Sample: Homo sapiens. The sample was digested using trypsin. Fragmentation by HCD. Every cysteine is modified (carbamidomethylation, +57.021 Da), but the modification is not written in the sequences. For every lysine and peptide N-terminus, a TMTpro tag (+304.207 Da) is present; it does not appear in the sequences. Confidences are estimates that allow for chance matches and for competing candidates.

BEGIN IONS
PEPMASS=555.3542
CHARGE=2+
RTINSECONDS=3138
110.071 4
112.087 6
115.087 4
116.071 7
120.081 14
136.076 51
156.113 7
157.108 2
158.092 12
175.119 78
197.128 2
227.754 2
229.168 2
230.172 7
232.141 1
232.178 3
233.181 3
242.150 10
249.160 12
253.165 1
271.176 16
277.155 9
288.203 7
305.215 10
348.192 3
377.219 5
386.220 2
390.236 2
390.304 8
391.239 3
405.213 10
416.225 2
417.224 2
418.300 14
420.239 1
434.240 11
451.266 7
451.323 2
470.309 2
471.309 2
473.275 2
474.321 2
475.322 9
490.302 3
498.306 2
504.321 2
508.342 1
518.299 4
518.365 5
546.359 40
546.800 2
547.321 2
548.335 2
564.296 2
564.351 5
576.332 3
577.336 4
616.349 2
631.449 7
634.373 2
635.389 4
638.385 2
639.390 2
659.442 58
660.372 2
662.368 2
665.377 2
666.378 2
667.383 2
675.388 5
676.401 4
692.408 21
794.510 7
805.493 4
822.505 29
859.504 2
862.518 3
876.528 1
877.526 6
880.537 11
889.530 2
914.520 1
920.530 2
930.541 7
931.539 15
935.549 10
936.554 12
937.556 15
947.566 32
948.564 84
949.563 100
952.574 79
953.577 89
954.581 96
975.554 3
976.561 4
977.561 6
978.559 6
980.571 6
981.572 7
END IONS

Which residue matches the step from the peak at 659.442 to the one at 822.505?
The step is 163.063; tyrosine (Y) has residue mass 163.063 and matches it.

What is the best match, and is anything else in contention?
IGALYIR - very high

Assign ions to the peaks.
y1 (175.12), y2 (288.20), y3 (451.27), y4 (564.35), y5 (635.39), y6 (692.41), b1 (418.30), b2 (475.32), b3 (546.36), b4 (659.44), b5 (822.51), y1-H2O (157.11), y1-NH3 (158.09), y2-NH3 (271.18), y3-NH3 (434.24), y4-NH3 (547.32), y6-NH3 (675.39), a1 (390.30), a3 (518.37), a4 (631.45), a5 (794.51), int. GAL (242.15), int. ALY (348.19), int. GALY (405.21), Imm-R-NH3 (112.09), Imm-Y (136.08), cleaved tag (305.22)

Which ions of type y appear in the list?
y1, y2, y3, y4, y5 and y6.

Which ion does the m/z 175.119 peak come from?
The peak at m/z 175.119 is y1: the last residue (R), charge 1+.